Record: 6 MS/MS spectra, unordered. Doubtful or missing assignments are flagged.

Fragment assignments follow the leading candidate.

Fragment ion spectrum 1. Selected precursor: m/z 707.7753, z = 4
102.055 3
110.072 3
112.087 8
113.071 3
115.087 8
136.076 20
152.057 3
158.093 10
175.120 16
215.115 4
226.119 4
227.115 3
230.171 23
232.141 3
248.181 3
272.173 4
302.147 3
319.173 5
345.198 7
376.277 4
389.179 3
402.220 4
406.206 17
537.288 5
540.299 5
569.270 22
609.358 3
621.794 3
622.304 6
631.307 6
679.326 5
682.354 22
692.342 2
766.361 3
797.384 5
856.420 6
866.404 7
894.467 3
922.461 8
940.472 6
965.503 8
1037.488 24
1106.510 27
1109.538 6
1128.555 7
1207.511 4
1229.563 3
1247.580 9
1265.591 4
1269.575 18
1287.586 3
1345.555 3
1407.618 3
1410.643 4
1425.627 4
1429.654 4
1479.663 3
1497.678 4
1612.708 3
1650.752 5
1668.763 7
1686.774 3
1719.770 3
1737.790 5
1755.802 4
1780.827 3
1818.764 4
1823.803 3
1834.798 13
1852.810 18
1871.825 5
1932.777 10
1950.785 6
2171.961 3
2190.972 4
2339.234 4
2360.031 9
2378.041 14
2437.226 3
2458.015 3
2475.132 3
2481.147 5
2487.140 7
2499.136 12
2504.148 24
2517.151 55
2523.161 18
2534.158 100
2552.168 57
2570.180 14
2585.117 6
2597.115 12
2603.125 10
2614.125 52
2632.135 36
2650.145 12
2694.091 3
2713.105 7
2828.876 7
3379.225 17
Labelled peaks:
m/z 175.120: y1 +R
m/z 232.141: y2 +G
m/z 319.173: y3 +S
m/z 406.206: y4 +S
m/z 569.270: y5 +Y
m/z 682.354: y6 +L
m/z 797.384: y7 +D
m/z 1207.511: y10 +SRS[+79.9663]
m/z 345.198: b1 +[+229.1629]-D
m/z 402.220: b2 +G
m/z 622.304: b4 +YG
m/z 679.326: b5 +G
m/z 766.361: b6 +S
m/z 922.461: b7 +R
m/z 1037.488: b8 +D
m/z 1287.586: b10 +SY
m/z 158.093: y1-NH3
m/z 215.115: y2-NH3
m/z 302.147: y3-NH3
m/z 389.179: y4-NH3
m/z 866.404: y8-H3PO4
m/z 1109.538: y10-H3PO4
m/z 1106.510: b9-H2O
m/z 1269.575: b10-H2O
m/z 537.288: a3
m/z 894.467: a7
m/z 112.087: Imm-R-NH3
m/z 136.076: Imm-Y
m/z 230.171: cleaved tag
Peptide call: [+229.1629]-DGYGGSRDSYS[+79.9663]S[+79.9663]SRS[+79.9663]DLYSSGR - medium, 70%; alternatively [+229.1629]-DGYGGSRDSYS[+79.9663]S[+79.9663]S[+79.9663]RSDLYSSGR - very low, 15%
The fragments leave the site open.

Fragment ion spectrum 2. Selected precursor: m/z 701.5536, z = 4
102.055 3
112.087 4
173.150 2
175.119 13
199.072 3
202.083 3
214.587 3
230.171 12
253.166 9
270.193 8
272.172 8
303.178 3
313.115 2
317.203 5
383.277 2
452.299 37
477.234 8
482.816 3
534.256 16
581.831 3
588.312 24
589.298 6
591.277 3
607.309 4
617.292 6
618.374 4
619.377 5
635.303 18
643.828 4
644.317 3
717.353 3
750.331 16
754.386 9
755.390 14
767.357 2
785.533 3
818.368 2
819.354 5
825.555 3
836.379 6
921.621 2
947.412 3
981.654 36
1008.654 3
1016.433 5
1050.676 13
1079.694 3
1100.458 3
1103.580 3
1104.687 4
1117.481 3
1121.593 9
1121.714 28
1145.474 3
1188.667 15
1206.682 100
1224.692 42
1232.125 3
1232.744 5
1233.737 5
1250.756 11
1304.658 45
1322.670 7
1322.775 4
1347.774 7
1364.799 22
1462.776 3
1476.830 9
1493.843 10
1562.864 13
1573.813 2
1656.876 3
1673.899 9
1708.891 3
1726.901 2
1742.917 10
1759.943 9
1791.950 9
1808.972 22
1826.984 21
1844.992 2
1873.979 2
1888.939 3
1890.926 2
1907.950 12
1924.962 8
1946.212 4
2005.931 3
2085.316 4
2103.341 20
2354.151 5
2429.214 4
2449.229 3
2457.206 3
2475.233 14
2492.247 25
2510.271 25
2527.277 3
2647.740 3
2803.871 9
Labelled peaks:
m/z 175.119: y1 +R
m/z 272.172: y2 +P
m/z 785.533: y4 +K[+229.1629]R
m/z 981.654: y6 +PV
m/z 1462.776: y10
m/z 317.203: b1 +[+229.1629]-S
m/z 477.234: b2 +C[+57.0215]
m/z 534.256: b3 +G
m/z 635.303: b4 +T
m/z 750.331: b5 +D
m/z 482.816: y6-NH3^2
m/z 1050.676: y7-H3PO4
m/z 1121.714: y8-H3PO4
m/z 1250.756: y9-H3PO4
m/z 1364.799: y10-H3PO4
m/z 1493.843: y11-H3PO4
m/z 1573.813: y11-H2O
m/z 617.292: b4-H2O
m/z 819.354: b6-H3PO4
m/z 947.412: b7-H3PO4
m/z 607.309: a4
m/z 102.055: Imm-E
m/z 112.087: Imm-R-NH3
m/z 230.171: cleaved tag
Peptide call: [+229.1629]-SC[+57.0215]GTDS[+79.9663]QS[+79.9663]ENEAS[+79.9663]PVK[+229.1629]RPR - high, 98%

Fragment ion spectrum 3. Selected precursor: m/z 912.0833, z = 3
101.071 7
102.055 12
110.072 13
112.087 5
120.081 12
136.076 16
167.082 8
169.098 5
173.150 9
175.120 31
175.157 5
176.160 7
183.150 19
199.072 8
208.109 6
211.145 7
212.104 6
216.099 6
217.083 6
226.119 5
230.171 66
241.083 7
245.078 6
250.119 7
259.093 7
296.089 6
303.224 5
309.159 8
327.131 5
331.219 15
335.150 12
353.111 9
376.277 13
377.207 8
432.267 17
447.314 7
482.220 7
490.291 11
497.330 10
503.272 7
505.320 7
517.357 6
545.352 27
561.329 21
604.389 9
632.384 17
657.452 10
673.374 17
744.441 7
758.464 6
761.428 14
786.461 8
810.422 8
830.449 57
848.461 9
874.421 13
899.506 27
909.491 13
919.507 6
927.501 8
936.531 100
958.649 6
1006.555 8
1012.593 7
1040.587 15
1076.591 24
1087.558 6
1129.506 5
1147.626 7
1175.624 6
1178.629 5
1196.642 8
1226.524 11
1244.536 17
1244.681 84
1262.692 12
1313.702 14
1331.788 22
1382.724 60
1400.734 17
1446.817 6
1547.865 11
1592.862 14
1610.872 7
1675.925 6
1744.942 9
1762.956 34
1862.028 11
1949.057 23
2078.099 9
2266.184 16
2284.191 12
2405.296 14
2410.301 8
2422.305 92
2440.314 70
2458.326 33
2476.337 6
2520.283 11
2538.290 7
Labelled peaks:
m/z 175.120: y1 +R
m/z 335.150: y2 +C[+57.0215]
m/z 482.220: y3 +F
m/z 936.531: y5 +PK[+229.1629]
m/z 331.219: b1 +[+229.1629]-T
m/z 432.267: b2 +T
m/z 545.352: b3 +L
m/z 632.384: b4 +S
m/z 761.428: b5 +E
m/z 919.507: y5-NH3
m/z 1076.591: y7-H3PO4
m/z 1147.626: y8-H3PO4
m/z 1244.681: y9-H3PO4
m/z 830.449: b6-H3PO4
m/z 927.501: b7-H3PO4
m/z 1040.587: b8-H3PO4
m/z 303.224: a1
m/z 517.357: a3
m/z 604.389: a4
m/z 102.055: Imm-E
m/z 112.087: Imm-R-NH3
m/z 120.081: Imm-F
m/z 230.171: cleaved tag
Peptide call: [+229.1629]-TTLSES[+79.9663]PLSS[+79.9663]PAAS[+79.9663]PK[+229.1629]FC[+57.0215]R - low, 60%; alternatively [+229.1629]-TTLSESPLS[+79.9663]S[+79.9663]PAAS[+79.9663]PK[+229.1629]FC[+57.0215]R - very low, 30%; alternatively [+229.1629]-TTLSES[+79.9663]PLS[+79.9663]SPAAS[+79.9663]PK[+229.1629]FC[+57.0215]R - very low, 5%
The fragments leave the site open.

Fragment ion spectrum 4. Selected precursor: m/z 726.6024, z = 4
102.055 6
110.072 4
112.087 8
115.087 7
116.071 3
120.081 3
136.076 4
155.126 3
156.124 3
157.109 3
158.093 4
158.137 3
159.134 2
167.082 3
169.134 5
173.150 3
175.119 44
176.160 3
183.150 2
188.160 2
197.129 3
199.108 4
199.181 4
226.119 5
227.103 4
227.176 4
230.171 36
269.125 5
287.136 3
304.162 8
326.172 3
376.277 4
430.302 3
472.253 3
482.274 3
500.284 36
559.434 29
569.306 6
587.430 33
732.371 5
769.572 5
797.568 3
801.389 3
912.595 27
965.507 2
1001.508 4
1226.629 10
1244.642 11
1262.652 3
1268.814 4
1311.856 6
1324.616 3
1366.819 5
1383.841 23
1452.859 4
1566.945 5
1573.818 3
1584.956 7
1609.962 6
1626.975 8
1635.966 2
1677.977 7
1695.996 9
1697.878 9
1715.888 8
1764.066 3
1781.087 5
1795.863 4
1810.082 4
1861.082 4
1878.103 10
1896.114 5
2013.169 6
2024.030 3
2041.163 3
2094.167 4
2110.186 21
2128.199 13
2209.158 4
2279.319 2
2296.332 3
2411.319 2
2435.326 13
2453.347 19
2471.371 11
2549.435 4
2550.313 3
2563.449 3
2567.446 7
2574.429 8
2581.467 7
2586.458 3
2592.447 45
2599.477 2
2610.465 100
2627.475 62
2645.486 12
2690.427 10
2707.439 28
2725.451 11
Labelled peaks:
m/z 175.119: y1 +R
m/z 304.162: y2 +E
m/z 500.284: y4 +PV
m/z 587.430: b1 +[+229.1629]-K[+229.1629]
m/z 797.568: b3 +PI
m/z 912.595: b4 +D
m/z 1268.814: b7 +SLR
m/z 1383.841: b8 +D
m/z 1626.975: b10 +SR
m/z 157.109: y1-H2O
m/z 158.093: y1-NH3
m/z 287.136: y2-NH3
m/z 482.274: y4-H2O
m/z 569.306: y5-H3PO4
m/z 732.371: y6-H3PO4
m/z 1366.819: b8-NH3
m/z 1452.859: b9-H2O
m/z 1609.962: b10-NH3
m/z 1695.996: b11-H3PO4
m/z 559.434: a1
m/z 769.572: a3
m/z 326.172: PID internal
m/z 472.253: DSLR internal
m/z 102.055: Imm-E
m/z 112.087: Imm-R-NH3
m/z 136.076: Imm-Y
m/z 230.171: cleaved tag
Peptide call: [+229.1629]-K[+229.1629]PIDSLRDSRS[+79.9663]LS[+79.9663]YS[+79.9663]PVER - medium, 70%; alternatively [+229.1629]-K[+229.1629]PIDSLRDS[+79.9663]RSLS[+79.9663]YS[+79.9663]PVER - very low, 15%; alternatively [+229.1629]-K[+229.1629]PIDSLRDS[+79.9663]RS[+79.9663]LSYS[+79.9663]PVER - very low, 5%
The fragments leave the site open.

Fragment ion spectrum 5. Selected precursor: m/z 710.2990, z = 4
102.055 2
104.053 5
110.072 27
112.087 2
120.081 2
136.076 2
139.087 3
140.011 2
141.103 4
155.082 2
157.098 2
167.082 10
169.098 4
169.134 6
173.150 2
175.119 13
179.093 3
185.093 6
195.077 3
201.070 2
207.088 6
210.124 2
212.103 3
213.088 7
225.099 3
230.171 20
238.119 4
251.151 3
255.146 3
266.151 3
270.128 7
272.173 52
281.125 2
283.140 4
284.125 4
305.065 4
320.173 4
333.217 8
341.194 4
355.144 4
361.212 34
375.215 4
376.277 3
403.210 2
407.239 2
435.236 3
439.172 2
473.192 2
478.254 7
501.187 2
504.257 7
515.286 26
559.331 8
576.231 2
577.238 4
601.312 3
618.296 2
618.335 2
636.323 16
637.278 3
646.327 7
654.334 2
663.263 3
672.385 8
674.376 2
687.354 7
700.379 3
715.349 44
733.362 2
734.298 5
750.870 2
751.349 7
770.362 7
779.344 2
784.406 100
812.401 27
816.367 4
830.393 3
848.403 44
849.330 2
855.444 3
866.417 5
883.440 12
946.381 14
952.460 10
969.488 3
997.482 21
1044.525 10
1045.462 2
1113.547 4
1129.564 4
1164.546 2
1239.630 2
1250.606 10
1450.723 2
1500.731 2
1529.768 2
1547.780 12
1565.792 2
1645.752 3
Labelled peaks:
m/z 175.119: y1 +R
m/z 272.173: y2 +P
m/z 439.172: y3 +S[+79.9663]
m/z 576.231: y4 +H
m/z 663.263: y5 +S
m/z 734.298: y6 +A
m/z 849.330: y7 +D
m/z 946.381: y8 +P
m/z 361.212: b1 +[+229.1629]-M
m/z 515.286: b3 +PG
m/z 646.327: b4 +M
m/z 255.146: y2-NH3
m/z 341.194: y3-H3PO4
m/z 478.254: y4-H3PO4
m/z 636.323: y6-H3PO4
m/z 751.349: y7-H3PO4
m/z 848.403: y8-H3PO4
m/z 1044.525: y10-H3PO4
m/z 1645.752: y15-H3PO4
m/z 715.349: b5-H3PO4
m/z 812.401: b6-H3PO4
m/z 883.440: b7-H3PO4
m/z 997.482: b8-H3PO4
m/z 333.217: a1
m/z 618.335: a4
m/z 141.103: PA-CO internal
m/z 155.082: PG internal
m/z 157.098: PS-CO internal
m/z 167.082: PS-H2O internal
m/z 169.098: PA internal
m/z 185.093: PS internal
m/z 207.088: SH-H2O internal
m/z 212.103: NP internal
m/z 213.088: PD internal
m/z 225.099: SH internal
m/z 251.151: LH internal
m/z 283.140: PAN internal
m/z 284.125: PDA internal
m/z 305.065: HS[+79.9663] internal
m/z 435.236: PSLH internal
m/z 501.187: HS[+79.9663]PV internal
m/z 104.053: Imm-M
m/z 110.072: Imm-H
m/z 112.087: Imm-R-NH3
m/z 230.171: cleaved tag
Peptide call: [+229.1629]-MPGMS[+79.9663]PANPSLHS[+79.9663]PVPDASHS[+79.9663]PR - fairly high, 85%; alternatively [+229.1629]-MPGMS[+79.9663]PANPS[+79.9663]LHSPVPDASHS[+79.9663]PR - very low, 10%
The fragments leave the site open.

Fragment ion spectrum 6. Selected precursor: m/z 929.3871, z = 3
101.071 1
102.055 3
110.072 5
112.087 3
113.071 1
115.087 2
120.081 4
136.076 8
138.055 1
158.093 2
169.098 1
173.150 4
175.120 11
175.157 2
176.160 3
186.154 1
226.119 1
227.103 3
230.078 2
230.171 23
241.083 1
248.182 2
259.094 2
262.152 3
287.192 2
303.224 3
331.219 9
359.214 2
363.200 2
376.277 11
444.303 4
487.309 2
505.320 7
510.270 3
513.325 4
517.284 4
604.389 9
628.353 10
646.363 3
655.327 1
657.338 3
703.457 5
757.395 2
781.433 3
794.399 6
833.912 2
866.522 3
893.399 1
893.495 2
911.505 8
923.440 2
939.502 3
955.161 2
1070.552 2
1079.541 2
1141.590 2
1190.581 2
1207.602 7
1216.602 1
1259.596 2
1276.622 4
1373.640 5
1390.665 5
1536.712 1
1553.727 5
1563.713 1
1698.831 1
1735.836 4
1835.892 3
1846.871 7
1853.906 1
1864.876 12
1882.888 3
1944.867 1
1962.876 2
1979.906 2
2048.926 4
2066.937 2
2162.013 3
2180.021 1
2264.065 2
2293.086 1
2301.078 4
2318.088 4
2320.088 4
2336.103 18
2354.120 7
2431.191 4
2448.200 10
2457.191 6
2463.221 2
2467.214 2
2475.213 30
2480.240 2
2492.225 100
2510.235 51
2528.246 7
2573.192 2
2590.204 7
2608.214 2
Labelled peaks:
m/z 175.120: y1 +R
m/z 262.152: y2 +S
m/z 363.200: y3 +T
m/z 510.270: y4 +F
m/z 657.338: y5 +F
m/z 794.399: y6 +H
m/z 923.440: y7 +E
m/z 1079.541: y8 +R
m/z 1207.602: y9 +Q
m/z 331.219: b1 +[+229.1629]-T
m/z 444.303: b2 +L
m/z 158.093: y1-NH3
m/z 1190.581: y9-NH3
m/z 1276.622: y10-H3PO4
m/z 1390.665: y11-H3PO4
m/z 1553.727: y12-H3PO4
m/z 833.912: y13-H3PO4^2
m/z 513.325: b3-H3PO4
m/z 628.353: b4-H3PO4
m/z 757.395: b5-H3PO4
m/z 303.224: a1
m/z 101.071: Imm-Q
m/z 102.055: Imm-E
m/z 110.072: Imm-H
m/z 112.087: Imm-R-NH3
m/z 120.081: Imm-F
m/z 136.076: Imm-Y
m/z 230.171: cleaved tag
Peptide call: [+229.1629]-TLS[+79.9663]DES[+79.9663]IYNS[+79.9663]QREHFFTSR - high, 98%

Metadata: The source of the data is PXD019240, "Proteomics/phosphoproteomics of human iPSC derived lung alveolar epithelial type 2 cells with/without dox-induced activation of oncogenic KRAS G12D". The sample derives from Homo sapiens. Proteins were cut into peptides with trypsin. Note that the instrument was Q Exactive HF-X. Fragment m/z values are singly charged equivalents where a charge could be assigned, and as recorded otherwise.